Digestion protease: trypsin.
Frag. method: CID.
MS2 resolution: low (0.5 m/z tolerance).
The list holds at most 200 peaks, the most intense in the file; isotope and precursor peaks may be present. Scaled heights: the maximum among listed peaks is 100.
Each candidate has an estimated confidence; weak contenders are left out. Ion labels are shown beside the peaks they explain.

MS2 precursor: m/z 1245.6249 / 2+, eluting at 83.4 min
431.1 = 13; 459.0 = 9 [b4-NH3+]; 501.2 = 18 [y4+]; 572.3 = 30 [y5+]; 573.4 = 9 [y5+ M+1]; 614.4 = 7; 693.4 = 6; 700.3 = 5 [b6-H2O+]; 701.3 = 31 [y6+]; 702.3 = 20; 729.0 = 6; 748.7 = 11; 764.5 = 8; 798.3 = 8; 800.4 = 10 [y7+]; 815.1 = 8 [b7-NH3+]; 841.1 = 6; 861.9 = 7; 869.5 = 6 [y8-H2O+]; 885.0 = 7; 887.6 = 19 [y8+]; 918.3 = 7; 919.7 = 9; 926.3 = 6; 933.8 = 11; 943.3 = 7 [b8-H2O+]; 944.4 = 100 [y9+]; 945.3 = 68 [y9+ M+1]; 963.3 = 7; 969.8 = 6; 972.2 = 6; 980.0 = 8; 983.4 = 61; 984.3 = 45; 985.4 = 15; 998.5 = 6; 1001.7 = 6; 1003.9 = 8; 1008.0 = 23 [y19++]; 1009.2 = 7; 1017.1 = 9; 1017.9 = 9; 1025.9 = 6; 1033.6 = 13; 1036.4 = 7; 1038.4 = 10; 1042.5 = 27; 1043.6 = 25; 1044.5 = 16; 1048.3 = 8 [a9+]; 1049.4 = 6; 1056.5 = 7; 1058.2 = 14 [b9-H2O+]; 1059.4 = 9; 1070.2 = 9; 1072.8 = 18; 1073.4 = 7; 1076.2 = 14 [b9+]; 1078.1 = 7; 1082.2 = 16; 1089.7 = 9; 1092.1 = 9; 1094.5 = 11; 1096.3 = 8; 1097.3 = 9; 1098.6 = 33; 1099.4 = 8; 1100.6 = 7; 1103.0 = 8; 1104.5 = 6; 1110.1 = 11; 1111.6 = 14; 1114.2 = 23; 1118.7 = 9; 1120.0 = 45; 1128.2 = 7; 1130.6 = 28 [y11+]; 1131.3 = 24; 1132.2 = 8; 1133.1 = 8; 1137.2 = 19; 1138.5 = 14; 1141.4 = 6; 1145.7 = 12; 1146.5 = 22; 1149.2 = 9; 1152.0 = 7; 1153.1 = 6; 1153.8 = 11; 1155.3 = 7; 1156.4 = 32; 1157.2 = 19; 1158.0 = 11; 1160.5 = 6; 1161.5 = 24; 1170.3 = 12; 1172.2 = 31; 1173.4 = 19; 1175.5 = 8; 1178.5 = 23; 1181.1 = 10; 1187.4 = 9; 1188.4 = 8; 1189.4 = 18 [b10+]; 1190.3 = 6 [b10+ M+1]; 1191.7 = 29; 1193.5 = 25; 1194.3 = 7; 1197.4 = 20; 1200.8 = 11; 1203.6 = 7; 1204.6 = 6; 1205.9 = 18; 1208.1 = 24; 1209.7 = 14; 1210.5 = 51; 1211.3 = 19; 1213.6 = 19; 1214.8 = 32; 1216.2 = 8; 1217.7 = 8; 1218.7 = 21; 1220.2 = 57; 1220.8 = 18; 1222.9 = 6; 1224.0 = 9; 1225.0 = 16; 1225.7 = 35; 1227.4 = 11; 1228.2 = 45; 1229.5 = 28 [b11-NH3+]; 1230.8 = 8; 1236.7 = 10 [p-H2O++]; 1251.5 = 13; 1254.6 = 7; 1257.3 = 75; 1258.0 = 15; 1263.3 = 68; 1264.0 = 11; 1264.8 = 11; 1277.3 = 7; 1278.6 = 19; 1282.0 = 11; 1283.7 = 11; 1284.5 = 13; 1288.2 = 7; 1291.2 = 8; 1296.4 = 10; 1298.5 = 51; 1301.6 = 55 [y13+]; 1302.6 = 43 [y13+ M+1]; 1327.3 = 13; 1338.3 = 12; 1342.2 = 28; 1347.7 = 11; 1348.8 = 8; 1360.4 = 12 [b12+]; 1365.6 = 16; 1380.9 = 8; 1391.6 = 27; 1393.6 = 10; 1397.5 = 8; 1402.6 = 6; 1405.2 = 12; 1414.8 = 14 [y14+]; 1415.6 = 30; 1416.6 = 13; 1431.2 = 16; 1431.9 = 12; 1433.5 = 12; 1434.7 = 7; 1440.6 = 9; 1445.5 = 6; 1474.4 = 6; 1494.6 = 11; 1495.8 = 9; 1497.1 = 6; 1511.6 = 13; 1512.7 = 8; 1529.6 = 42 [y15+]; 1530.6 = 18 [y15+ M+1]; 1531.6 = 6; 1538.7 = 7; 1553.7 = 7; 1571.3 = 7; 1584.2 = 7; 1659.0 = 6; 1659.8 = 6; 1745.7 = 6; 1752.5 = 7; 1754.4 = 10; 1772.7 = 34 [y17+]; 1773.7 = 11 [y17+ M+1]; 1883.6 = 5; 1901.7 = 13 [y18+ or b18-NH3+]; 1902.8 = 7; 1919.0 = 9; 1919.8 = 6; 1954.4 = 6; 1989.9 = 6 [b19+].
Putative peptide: QEAFLENEDLGNSVGSVEALLQK
Posterior probability: 0.99
Runners-up: none found
Precursor error: +2.7 ppm
Intensity explained: 23%
Bond coverage: 12 of 22
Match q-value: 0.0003
Residues the ladder does not order: Q1-F4, L5-E6, N7-E8, G11-N12, S13-V14, L20-K23